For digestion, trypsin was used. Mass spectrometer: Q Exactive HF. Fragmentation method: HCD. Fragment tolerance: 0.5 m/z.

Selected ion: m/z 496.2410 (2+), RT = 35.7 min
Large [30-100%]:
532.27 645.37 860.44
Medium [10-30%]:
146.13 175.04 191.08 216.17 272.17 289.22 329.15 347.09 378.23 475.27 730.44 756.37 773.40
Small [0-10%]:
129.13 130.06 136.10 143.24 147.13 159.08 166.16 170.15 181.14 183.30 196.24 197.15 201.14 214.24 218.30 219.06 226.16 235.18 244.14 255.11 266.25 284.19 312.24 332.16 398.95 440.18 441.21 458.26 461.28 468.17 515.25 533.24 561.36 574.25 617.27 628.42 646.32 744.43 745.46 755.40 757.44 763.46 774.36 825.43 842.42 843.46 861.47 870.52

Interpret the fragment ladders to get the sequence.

The precursor at m/z 496.2410, charge 2+, has a neutral mass of 990.467 Da.

Starting from water plus a proton (19.018), the y series reads from the C-terminus:
y1 175.04: +156.02 = R
y2 289.22: +114.18 = N
y3 475.27: +186.05 = W
y4 532.27: +57.00 = G
y5 645.37: +113.10 = L/I
y6 773.40: +128.03 = K/Q
y7 860.44: +87.04 = S
MH+ exceeds the last y ion by 131.03, corresponding to M

b series (read from the N-terminus; start 1.007, a proton):
b2 219.06: +218.05 = tentatively A + F, or A + M(+15.99), or M + S, order unknown
b3 347.09: +128.03 = K/Q

Result: MSQIGWNR, 990.471 Da (calculated). Caveat: nothing in these steps tells L from I or K from Q.

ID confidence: 99%
Fragment annotation: 159.08 = imm. W | 175.04 = y1 | 191.08 = a2 | 201.14 = b2-H2O | 219.06 = b2 | 272.17 = y2-NH3 | 289.22 = y2 | 329.15 = b3-H2O | 347.09 = b3 | 458.26 = y3-NH3 | 475.27 = y3 | 515.25 = y4-NH3 | 532.27 = y4 | 533.24 = y4 iso1 | 628.42 = y5-NH3 | 645.37 = y5 | 646.32 = y5 iso1 | 755.40 = y6-H2O | 756.37 = y6-NH3 | 757.44 = y6-NH3 iso1 | 773.40 = y6 | 774.36 = y6 iso1 | 842.42 = y7-H2O | 843.46 = y7-NH3 | 860.44 = y7 | 861.47 = y7 iso1